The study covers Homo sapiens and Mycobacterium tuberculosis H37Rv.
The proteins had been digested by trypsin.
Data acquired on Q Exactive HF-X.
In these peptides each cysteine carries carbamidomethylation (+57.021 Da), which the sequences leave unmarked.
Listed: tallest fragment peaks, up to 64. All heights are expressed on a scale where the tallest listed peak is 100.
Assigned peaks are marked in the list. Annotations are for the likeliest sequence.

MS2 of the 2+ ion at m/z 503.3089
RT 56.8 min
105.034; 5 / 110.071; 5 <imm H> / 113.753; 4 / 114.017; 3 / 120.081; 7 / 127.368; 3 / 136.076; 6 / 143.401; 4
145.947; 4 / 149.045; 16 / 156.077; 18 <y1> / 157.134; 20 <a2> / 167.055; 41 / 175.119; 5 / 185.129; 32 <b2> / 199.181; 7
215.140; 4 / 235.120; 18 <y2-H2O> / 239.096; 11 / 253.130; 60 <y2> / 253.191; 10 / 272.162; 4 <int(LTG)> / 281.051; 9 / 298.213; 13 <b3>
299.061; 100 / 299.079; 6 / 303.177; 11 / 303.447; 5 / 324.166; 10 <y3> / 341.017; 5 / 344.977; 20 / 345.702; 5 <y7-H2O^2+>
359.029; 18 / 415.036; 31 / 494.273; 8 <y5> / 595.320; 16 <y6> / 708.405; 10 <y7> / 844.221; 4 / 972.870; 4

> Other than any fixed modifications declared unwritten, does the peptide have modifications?
Modifications to report: none.

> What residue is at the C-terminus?
Histidine (H).

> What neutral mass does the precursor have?
It is 1004.603 Da, since (m/z − 1.00728) × 2 gives that value.

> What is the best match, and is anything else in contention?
{"LALLTGLAPH": "99%"}

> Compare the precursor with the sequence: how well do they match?
The calculated m/z equals 503.3082; accordingly, the error equals +1.4 ppm.